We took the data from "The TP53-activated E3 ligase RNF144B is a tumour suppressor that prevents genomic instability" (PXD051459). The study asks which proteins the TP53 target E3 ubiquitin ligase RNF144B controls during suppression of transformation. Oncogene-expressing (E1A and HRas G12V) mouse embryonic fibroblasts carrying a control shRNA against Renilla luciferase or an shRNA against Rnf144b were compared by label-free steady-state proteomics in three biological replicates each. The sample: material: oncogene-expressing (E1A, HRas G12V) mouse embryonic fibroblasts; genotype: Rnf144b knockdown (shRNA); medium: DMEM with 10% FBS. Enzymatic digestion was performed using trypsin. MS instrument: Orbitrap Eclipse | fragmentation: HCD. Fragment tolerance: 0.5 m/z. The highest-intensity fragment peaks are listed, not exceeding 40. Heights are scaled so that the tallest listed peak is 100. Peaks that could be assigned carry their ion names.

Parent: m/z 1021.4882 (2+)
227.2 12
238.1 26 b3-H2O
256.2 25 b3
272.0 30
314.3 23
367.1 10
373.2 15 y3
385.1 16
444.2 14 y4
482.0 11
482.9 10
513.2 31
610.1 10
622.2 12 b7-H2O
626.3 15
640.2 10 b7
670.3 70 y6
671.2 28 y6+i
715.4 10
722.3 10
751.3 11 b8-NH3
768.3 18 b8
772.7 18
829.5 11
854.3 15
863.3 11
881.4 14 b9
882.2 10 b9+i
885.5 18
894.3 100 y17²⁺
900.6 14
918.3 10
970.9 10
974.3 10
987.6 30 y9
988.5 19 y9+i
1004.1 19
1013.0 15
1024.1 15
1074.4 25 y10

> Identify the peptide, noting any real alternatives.
PSAPESAQLSSSETPEATPR
Probability correct: 99%